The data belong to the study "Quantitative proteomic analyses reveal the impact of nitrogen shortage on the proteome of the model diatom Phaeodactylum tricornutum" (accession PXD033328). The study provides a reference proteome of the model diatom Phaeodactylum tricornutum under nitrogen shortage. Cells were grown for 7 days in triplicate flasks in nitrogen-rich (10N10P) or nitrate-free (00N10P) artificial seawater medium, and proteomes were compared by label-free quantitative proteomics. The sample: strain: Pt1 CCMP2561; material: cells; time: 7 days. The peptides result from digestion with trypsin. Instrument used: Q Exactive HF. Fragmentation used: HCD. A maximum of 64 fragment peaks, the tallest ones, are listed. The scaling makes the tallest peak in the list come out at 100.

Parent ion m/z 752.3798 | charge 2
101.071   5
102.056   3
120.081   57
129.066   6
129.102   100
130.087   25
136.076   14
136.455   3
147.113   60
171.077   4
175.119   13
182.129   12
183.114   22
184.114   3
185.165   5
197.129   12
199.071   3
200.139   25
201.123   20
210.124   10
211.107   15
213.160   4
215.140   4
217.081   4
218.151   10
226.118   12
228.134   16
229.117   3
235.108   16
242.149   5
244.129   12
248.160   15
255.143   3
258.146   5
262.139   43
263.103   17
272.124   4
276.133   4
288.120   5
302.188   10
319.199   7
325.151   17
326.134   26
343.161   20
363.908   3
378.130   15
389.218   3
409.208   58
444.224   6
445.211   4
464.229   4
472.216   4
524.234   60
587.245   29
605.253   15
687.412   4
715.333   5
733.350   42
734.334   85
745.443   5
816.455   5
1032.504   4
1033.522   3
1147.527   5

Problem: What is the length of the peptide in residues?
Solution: Number of residues: 14.

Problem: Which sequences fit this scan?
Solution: EVKDGDDLEALTAK [99%]

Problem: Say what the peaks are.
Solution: 129.102 is y1-H2O | 147.113 is y1 | 130.087 is y1-NH3 | 200.139 is y2-H2O | 201.123 is a2 | 211.107 is b2-H2O | 218.151 is y2 | 319.199 is y3 | 1147.527 is y11 | 745.443 is y7 | 1032.504 is y10 | 229.117 is b2 | 102.056 is a1